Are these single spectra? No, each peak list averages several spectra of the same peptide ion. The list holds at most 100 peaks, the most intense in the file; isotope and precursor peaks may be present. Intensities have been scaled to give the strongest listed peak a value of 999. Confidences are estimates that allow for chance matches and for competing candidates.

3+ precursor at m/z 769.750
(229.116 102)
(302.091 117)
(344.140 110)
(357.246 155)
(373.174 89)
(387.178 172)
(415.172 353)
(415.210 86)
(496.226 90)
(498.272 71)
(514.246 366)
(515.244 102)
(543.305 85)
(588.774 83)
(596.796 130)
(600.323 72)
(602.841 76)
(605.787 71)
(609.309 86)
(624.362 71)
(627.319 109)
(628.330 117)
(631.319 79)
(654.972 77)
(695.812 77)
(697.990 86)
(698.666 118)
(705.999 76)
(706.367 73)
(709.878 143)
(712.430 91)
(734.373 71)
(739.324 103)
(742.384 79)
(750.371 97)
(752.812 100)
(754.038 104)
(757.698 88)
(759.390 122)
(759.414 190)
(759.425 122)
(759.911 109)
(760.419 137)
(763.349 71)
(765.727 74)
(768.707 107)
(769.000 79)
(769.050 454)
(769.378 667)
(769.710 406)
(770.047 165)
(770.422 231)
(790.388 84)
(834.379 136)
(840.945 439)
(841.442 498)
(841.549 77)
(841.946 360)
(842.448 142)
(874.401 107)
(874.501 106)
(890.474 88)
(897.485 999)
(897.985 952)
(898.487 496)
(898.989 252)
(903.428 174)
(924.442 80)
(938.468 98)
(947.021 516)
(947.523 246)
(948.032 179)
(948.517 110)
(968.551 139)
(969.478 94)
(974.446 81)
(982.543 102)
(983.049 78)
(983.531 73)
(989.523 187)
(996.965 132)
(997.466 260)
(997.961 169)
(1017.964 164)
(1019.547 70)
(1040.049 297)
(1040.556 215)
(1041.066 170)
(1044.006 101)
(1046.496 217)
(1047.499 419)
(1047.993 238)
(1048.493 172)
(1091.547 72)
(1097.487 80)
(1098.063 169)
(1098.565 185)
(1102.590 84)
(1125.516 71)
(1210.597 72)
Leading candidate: LDDAVLYVDVVHANAAQGVKPL - 99%
Monoisotopic mass: 2306.2270 Da; Intensity explained: 42%; Order not shown by the fragments: L1-D2, D9-V10, V11-H12, N14-A15, A16-V19, P21-L22
Interpreted peaks: 229.116 = b2 | 302.091 = internal-DDA | 344.140 = b3 | 357.246 = y3 | 387.178 = a4 | 415.172 = b4 | 496.226 = b5-H2O | 514.246 = b5 | 515.244 = b5 13C | 602.841 = y12²⁺ | 609.309 = b6-H2O | 624.362 = y6-NH3 | 627.319 = b6 | 709.878 = y14²⁺ | 712.430 = y7 | 759.425 = y15²⁺ | 790.388 = b7 | 840.945 = y16²⁺ | 841.442 = y16²⁺ 13C | 841.946 = y16²⁺ 13C2 | 842.448 = y16²⁺ 13C3 | 897.485 = y9 | 898.487 = y9 13C | 947.021 = y18²⁺ | 947.523 = y18²⁺ 13C | 948.032 = y18²⁺ 13C2 | 968.551 = y10 | 982.543 = y19²⁺ | 983.049 = y19²⁺ 13C | 1040.049 = b20²⁺ | 1040.556 = b20²⁺ 13C | 1041.066 = b20²⁺ 13C2

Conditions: The sample analysed here came from Zea mays. Tandem mass spectra were obtained by CID.